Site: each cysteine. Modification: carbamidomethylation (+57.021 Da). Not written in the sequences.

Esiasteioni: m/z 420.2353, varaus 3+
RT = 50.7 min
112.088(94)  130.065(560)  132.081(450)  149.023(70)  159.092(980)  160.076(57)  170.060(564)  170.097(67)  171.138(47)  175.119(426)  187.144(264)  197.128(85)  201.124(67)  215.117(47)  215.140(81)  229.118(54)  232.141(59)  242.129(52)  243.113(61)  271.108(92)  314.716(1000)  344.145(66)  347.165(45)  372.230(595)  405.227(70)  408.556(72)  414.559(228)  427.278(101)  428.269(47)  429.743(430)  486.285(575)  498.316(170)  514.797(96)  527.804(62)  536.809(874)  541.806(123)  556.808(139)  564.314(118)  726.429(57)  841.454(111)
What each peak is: 175.12 -> y1 +R; 314.72 -> y5^2; 372.23 -> y6^2 +D; 429.74 -> y7^2 +D; 486.29 -> y8^2 +L; 536.81 -> y9^2 +T; 427.28 -> y3-NH3; 498.32 -> y4-NH3; 726.43 -> y6-NH3; 841.45 -> y7-NH3; 527.80 -> y9-H2O^2; 414.56 -> precursor-NH3^3; 187.14 -> int. TL-CO; 197.13 -> int. TL-H2O; 201.12 -> int. LD-CO; 215.14 -> int. TL; 229.12 -> int. LD; 344.15 -> int. LDD; 112.09 -> Imm-R-NH3; 159.09 -> Imm-W
Match: WTLDDLALRR - firm
Modifications: none; Molecular formula: C56H91N17O16; Theoretical neutral mass: 1257.6830 Da; Share of listed intensity explained: 69%; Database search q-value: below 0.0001; Measured neutral mass: 1257.684 Da; Residues whose order the peaks leave open: L6-R9

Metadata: The material is from Frankia alni ACN14a. Recorded for this sample: strain: ACN14a. Digestion enzyme: trypsin. MS/MS acquired on Q Exactive.